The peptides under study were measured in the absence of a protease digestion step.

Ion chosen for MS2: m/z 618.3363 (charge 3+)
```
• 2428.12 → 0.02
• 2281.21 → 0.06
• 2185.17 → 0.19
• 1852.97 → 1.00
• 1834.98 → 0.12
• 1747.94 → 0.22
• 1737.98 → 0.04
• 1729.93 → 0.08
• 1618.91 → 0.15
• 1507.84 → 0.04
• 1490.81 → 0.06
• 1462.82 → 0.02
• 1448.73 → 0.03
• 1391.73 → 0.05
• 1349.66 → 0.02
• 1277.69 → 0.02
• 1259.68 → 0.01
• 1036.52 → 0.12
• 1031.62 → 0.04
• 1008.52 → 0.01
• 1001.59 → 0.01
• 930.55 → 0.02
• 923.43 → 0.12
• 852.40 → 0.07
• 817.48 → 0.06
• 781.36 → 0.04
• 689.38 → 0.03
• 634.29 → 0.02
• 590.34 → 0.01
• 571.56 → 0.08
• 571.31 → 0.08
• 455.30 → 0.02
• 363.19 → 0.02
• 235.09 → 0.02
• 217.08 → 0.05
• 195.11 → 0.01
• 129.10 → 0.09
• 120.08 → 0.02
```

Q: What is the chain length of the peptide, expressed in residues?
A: Residues: 17.

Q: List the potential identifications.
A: DGRFASFAAIKINVKES (confidence 99%)

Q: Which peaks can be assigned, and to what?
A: 120.08 (imm. F) | 217.08 (y2-H2O) | 235.09 (y2) | 363.19 (y3) | 455.30 (internal-KINV) | 634.29 (b6) | 689.38 (y6) | 781.36 (b7) | 817.48 (y7) | 852.40 (b8) | 923.43 (b9) | 930.55 (y8) | 1001.59 (y9) | 1008.52 (a10) | 1036.52 (b10) | 1259.68 (b12-H2O) | 1277.69 (b12) | 1391.73 (b13) | 1462.82 (a14) | 1490.81 (b14) | 1618.91 (b15) | 1729.93 (b16-H2O) | 1747.94 (b16) | 1852.97 (p)

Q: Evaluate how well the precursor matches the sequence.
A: The error is +1.5 ppm, given a calculated m/z of 618.3354.

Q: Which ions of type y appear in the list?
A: y2, y3, y6, y7, y8 and y9.

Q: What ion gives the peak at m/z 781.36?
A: It is b7 at m/z 781.36: the first 7 residues (DGRFASF), charge 1+.

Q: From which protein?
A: FAT atypical cadherin 1 (FAT1, A0A3Q1M5W5), residues 1956 to 1972.